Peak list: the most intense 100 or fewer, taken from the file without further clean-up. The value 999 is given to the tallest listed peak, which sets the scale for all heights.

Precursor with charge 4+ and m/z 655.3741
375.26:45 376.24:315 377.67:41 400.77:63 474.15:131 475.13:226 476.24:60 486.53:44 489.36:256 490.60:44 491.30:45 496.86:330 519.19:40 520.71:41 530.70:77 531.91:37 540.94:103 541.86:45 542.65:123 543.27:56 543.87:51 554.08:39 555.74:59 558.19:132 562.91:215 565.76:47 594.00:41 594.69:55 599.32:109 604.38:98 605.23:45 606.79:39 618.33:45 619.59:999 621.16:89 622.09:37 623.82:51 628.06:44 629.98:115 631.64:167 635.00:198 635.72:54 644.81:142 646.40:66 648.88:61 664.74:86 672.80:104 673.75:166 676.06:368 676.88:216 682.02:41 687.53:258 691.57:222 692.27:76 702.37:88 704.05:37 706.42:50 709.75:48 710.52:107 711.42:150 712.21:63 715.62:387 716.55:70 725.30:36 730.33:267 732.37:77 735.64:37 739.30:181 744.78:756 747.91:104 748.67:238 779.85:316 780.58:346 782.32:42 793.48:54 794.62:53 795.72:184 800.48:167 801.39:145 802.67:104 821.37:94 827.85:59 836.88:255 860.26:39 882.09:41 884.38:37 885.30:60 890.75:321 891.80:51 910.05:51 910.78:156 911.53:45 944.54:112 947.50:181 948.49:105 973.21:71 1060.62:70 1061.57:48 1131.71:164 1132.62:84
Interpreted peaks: 376.24 is y1 +K(+229.16), 562.91 is y8^2, 619.59 is y9^2 +L, 676.06 is y10^2 +I, 744.78 is y11^2 +H, 496.86 is y11^3, 779.85 is y12^2 +A, 910.05 is y14^2 +FL, 800.48 is b5, 947.50 is b6 +F, 1060.62 is b7 +L, 1131.71 is b8 +A, 635.00 is b9^2 +H, 691.57 is b10^2 +I, 747.91 is b11^2 +L, 558.19 is b3 or y13^3, 948.49 is b6 isotope, 1061.57 is b7 isotope, 1132.62 is b8 isotope
Call: (+229.16)-SLQELFLAHILSPWGAEVK(+229.16) plus a sodium ion in place of a proton (+21.982 Da), site not determined (90%)
From protein: Poly [ADP-ribose] polymerase 1 (PARP1, P09874) | Species: Homo sapiens

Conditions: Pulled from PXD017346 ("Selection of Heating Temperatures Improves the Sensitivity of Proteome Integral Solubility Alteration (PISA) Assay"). The sample was sourced from Homo sapiens. Conditions of this sample: material: cell line lysate. The digestion used trypsin. Spectra from Orbitrap Fusion, fragmentation method CID. Fragment tolerance: 0.5 m/z.